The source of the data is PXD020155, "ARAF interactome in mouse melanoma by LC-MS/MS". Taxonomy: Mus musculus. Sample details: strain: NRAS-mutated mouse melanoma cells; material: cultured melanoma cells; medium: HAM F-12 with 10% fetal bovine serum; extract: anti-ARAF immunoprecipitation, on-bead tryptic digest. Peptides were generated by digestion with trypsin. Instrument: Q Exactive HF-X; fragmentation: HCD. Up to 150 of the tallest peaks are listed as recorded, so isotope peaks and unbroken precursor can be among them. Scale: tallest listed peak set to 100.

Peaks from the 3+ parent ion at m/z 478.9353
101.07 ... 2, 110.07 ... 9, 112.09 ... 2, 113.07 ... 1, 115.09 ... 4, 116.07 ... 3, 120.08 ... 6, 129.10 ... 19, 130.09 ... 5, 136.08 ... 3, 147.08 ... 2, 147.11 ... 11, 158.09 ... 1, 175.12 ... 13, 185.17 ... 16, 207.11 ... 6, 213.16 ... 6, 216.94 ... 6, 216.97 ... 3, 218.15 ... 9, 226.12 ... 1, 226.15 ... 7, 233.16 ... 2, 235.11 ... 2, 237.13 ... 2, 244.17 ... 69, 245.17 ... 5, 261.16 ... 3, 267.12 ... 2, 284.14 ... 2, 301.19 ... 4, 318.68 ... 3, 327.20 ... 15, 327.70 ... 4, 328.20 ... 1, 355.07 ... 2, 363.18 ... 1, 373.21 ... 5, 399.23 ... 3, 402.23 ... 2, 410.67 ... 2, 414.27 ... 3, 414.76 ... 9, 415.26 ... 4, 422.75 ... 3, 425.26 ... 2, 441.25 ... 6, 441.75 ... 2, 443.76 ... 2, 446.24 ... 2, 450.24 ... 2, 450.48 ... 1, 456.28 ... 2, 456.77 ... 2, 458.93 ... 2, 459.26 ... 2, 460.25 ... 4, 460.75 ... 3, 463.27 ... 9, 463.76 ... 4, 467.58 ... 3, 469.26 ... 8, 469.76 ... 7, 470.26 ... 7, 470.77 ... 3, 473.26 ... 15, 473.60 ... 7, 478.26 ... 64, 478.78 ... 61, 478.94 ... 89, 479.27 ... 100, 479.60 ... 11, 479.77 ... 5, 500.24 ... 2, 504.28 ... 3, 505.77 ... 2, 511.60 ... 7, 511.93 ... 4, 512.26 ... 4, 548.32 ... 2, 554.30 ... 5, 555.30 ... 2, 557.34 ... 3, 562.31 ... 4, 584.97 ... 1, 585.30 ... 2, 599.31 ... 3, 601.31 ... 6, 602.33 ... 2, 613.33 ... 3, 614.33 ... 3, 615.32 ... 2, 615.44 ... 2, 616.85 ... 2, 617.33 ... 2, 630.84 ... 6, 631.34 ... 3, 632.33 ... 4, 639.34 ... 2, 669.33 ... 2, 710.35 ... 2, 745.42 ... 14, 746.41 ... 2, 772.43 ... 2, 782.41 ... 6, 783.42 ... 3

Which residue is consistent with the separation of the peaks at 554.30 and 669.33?
Delta = 115.03; match: aspartate (D) (residue mass 115.03).

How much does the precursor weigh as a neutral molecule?
1433.784 Da, where the mass equals 3 times (m/z − 1.00728).

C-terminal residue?
That is arginine (R).

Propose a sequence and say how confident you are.
- KRRPDLDEIHR - 0.99

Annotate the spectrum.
{"110.07": "imm H", "112.09": "imm R-NH3", "158.09": "y1-NH3+", "175.12": "y1+", "318.68": "b5-NH3++", "327.20": "b5++", "327.70": "b5++ iso1", "328.20": "b5++ iso2", "425.26": "y3+", "441.25": "b7++", "441.75": "b7++ iso1", "473.26": "precursor-NH3+++", "473.60": "precursor-NH3+++ iso1", "478.94": "precursor+++", "479.27": "precursor+++ iso1", "479.60": "precursor+++ iso2", "505.77": "b8++", "554.30": "y4+", "555.30": "y4+ iso1", "562.31": "b9++", "630.84": "b10++", "631.34": "b10++ iso1", "669.33": "y5+", "782.41": "y6+", "783.42": "y6+ iso1"}

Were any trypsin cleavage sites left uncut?
2, located after K1 and R2.